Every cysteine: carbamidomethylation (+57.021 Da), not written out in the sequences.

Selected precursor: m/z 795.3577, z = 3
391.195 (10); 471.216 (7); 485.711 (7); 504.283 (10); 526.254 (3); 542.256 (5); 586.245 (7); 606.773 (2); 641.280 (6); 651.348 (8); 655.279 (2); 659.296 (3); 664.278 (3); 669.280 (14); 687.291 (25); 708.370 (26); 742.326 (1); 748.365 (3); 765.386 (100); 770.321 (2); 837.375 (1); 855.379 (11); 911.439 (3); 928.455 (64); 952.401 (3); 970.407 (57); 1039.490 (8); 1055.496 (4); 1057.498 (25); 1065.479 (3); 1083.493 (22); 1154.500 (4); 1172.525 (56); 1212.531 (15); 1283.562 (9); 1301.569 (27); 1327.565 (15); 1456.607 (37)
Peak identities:
- y7, 765.386
- y8, 928.455
- b8, 970.407
- y10, 1172.525
- b12, 1456.607
- y11, 1301.569
- y6, 708.370
- y9, 1057.498
- b5, 687.291
- b9, 1083.493
- b11, 1327.565
- b10, 1212.531
- b5-H2O, 669.280
- b7, 855.379
- y4, 504.283
- y3, 391.195
- y11-H2O, 1283.562
- y5, 651.348
- y9-H2O, 1039.490
- b4, 586.245
- b8^2, 485.711
- b3, 471.216
- int. PADLED, 641.280
- a9, 1055.496
- b8-H2O, 952.401
- b9-H2O, 1065.479
- int. PADLE, 526.254
- y7-NH3, 748.365
- a5, 659.296
- b11-H2O^2, 655.279
- b10^2, 606.773
- b7-H2O, 837.375
Sequence: FHWDTPADLEDEYGGFLSER
Posterior probability: 98%
Modified residues: none; Measured neutral mass: 2383.051 Da; Termini: one end was not made by the enzyme; Stretches of unproven order: F1-W3, P6-A7, S18-R20

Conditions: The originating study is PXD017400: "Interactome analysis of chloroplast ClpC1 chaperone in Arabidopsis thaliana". The sample derives from Arabidopsis thaliana. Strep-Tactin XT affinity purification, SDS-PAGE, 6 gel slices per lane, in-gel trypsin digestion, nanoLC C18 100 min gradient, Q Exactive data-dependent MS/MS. The sample: material: rosette leaf, StrepTactin affinity eluate. Digestion was done with trypsin. Data acquired on Q Exactive.